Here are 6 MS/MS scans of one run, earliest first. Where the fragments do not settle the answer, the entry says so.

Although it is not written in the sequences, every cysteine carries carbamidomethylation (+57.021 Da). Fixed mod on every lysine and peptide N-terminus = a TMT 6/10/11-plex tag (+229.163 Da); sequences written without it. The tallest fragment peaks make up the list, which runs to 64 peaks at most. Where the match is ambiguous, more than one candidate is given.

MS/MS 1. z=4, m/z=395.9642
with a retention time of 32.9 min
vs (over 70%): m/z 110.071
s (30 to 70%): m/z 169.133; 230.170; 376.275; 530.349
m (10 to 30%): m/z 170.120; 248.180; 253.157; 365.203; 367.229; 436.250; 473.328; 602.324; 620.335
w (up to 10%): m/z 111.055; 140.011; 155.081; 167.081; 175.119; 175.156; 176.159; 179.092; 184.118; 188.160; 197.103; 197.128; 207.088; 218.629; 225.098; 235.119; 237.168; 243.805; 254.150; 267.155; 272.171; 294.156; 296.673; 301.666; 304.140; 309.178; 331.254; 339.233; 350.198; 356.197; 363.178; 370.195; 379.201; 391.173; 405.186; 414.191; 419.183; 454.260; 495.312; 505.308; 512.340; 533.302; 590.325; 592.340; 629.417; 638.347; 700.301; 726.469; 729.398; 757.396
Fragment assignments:
y1 +K 376.275
y2 +P 473.328
y2++ 237.168
y3 +G 530.349
y4 +V 629.417
y5 +P 726.469
b1 +H 367.229
b1++ 184.118
y3-H2O 512.340
b2-H3PO4 436.250
b2-H3PO4++ 218.629
b3-H3PO4 533.302
b3-H3PO4++ 267.155
b4-H3PO4 620.335
b4-H2O 700.301
b5-H3PO4 757.396
b5-H3PO4++ 379.201
b5-H2O++ 419.183
a1 339.233
int GP 155.081
int PV-CO 169.133
int SH-CO 197.103
int PV 197.128
int SH-H2O 207.088
int SH 225.098
int HP 235.119
int PVG 254.150
H immonium 110.071
cleaved tag 230.170
ID: HS[Phospho]PSHPVGPK
P(correct): 0.98
Also possible: -
Formula: C62[13C]8H112N17[15N]2O20P; Precursor mass error: -0.0 ppm; Organism: Homo sapiens; Stretches of unproven order: S2-H5

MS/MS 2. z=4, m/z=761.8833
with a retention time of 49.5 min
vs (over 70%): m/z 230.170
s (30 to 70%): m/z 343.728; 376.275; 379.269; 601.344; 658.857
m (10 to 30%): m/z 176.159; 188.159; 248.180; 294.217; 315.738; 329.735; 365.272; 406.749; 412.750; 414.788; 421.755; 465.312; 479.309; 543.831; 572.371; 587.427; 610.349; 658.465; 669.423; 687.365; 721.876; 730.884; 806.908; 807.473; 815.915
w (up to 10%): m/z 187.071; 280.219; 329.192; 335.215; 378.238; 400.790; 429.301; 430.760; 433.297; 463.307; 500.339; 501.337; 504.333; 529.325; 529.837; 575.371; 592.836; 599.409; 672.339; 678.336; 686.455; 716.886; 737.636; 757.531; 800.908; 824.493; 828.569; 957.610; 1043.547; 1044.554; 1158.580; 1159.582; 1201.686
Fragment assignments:
y1 +K 376.275
y4 +PGR 686.455
y4++ 343.728
y6++ +SS 430.760
b1 +K 587.427
b1++ 294.217
b2 +A 658.465
b2++ 329.735
b3 +V 757.531
b3++ 379.269
b4 +A 828.569
b4++ 414.788
b5 +E 957.610
b5++ 479.309
b6++ +E 543.831
b7 +D 1201.686
b7++ 601.344
b8++ +N[Deamidated] 658.857
b9++ +G 687.365
b10++ +S 730.884
y3-NH3 572.371
y4-NH3 669.423
y4-NH3++ 335.215
y5-H2O++ 378.238
y6-H2O++ 421.755
y14-H3PO4++ 815.915
b7-NH3++ 592.836
b10-H2O++ 721.876
int GE 187.071
cleaved tag 230.170
ID: KAVAEEDN[Deamidated]GSIGEET[Phospho]DSSPGRK
P(correct): 0.90
Also possible: -
Formula: C115[13C]12H210N30[15N]3O50P; Precursor mass error: +2.8 ppm; Organism: Homo sapiens; Stretches of unproven order: I11-D16, P19-R21

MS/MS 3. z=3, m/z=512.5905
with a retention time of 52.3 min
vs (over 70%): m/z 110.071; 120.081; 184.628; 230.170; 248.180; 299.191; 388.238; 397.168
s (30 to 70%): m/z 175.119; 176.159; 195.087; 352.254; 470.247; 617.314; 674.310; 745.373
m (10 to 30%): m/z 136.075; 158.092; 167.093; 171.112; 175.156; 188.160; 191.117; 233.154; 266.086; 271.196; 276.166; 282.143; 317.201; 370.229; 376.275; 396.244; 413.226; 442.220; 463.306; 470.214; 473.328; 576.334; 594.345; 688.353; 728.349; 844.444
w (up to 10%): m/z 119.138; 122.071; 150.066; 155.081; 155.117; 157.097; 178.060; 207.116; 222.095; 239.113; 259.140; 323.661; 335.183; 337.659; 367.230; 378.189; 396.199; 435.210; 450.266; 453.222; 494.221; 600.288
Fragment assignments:
y1 +R 175.119
y2 +T 276.166
y3 +H 413.226
y3++ 207.116
y4 +G 470.247
y5 +F 617.314
y6 +A 688.353
y7 +G 745.373
y8 +V 844.444
b1 +S[Phospho] 397.168
b2 +P 494.221
y1-NH3 158.092
y2-NH3 259.140
y3-NH3 396.199
y4-NH3 453.222
y5-NH3 600.288
y7-NH3 728.349
b2-H3PO4 396.244
b4-H3PO4 594.345
b4-H2O 674.310
int VG 157.097
int GH-CO 167.093
int GH 195.087
int HT 239.113
H immonium 110.071
F immonium 120.081
cleaved tag 230.170
ID: S[Phospho]PPTVGAFGHTR
P(correct): 0.99
Also possible: -
Formula: C62[13C]4H104N18[15N]O21P; Precursor mass error: +0.0 ppm; Organism: Homo sapiens; Stretches of unproven order: P3-T4

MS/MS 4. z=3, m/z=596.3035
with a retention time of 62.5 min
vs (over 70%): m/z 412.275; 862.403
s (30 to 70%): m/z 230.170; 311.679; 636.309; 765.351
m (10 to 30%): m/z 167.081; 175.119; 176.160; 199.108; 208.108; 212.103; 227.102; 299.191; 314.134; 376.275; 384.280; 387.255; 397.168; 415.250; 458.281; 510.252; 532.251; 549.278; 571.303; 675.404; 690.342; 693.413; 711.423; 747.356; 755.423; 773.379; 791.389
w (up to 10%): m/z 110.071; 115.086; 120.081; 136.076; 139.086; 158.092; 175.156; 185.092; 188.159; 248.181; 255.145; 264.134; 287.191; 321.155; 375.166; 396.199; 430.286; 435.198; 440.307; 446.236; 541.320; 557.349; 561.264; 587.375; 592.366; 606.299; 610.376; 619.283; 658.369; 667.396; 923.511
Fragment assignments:
y1 +R 175.119
y5 658.369
y6 +P 755.423
y8 +PA 923.511
b1 +G 287.191
b2 +Q 415.250
y1-NH3 158.092
b4-H3PO4 571.303
a2 387.255
cleaved tag 230.170
ID: GQSS[Phospho]PPPAPPICLR isolated at M+1
P(correct): 0.65
Also possible: GQS[Phospho]SPPPAPPICLR isolated at M+1 [0.20]
Positional isomers that this scan does not fully resolve.
Organism: Homo sapiens

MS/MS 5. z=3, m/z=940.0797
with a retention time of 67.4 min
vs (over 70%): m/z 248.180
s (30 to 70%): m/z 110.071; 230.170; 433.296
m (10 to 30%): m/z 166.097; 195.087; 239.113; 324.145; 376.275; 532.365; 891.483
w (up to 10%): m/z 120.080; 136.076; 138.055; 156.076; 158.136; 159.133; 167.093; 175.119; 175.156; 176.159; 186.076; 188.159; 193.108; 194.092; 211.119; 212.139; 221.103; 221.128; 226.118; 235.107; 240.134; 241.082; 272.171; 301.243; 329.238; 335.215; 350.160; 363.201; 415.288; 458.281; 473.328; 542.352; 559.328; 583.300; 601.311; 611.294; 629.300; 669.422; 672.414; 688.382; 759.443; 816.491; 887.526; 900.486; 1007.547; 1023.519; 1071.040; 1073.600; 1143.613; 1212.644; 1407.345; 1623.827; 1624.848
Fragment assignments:
y1 +K 376.275
y2 +G 433.296
y3 +V 532.365
y4 +H 669.422
y4++ 335.215
y5 +F 816.491
y6 +A 887.526
y8 +GE 1073.600
y2-H2O 415.288
H immonium 110.071
F immonium 120.080
cleaved tag 230.170
ID: HTFS[Phospho]GVAS[Phospho]VES[Phospho]SSGEAFHVGK
P(correct): 0.05
Also possible: HT[Phospho]FS[Phospho]GVASVES[Phospho]SSGEAFHVGK [0.05]; HT[Phospho]FSGVAS[Phospho]VES[Phospho]SSGEAFHVGK [0.05]; HT[Phospho]FS[Phospho]GVAS[Phospho]VESSSGEAFHVGK [0.05]; something unlisted [0.80]
Positional isomers that this scan does not fully resolve.

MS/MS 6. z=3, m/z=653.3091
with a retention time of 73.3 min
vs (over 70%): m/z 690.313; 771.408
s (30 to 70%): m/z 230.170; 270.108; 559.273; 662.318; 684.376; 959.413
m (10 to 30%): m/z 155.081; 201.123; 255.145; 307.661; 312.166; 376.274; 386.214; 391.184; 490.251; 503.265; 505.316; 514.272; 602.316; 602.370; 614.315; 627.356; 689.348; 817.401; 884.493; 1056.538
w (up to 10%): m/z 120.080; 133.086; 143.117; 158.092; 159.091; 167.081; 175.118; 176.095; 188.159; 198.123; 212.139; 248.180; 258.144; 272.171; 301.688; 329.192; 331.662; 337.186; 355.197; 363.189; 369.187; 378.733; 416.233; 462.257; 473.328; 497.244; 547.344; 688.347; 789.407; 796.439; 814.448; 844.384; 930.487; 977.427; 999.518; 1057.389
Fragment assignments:
y1 +R 175.118
y2 +P 272.171
y3 +G 329.192
y4 +G 386.214
y5 +Q 514.272
y6 +L 627.356
y7 +G 684.376
y8 +S 771.408
y9 +I 884.493
y10 +D 999.518
y11 +G 1056.538
y1-NH3 158.092
y2-NH3 255.145
y3-NH3 312.166
y4-NH3 369.187
y5-NH3 497.244
int ISG 258.144
int PGD 270.108
cleaved tag 230.170
ID: CVS[Phospho]M[Oxidation]PGDISGLQGGPR isolated at M+2
P(correct): 0.98
Also possible: -
Formula: C74[13C]4H132N22[15N]O29PS2; Organism: Homo sapiens; Stretches of unproven order: C1-P5

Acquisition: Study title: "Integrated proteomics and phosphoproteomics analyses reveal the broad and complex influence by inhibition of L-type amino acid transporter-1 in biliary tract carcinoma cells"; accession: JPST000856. Biological source: Homo sapiens. Four biliary tract cancer cell lines were treated with the LAT1-specific inhibitor JPH203 to examine changes in protein expression and phosphorylation signalling. Treated and control samples of each cell line were labelled with tandem mass tags and analysed as whole proteome and as IMAC-enriched phosphoproteome, each labelled set split into several fractions. Experimental condition: strain: KKU-100; material: biliary tract cancer cells; extract: IMAC phosphopeptide enrichment. The peptides come from proteins digested with trypsin. The mass spectrometer used for acquisition was Q Exactive.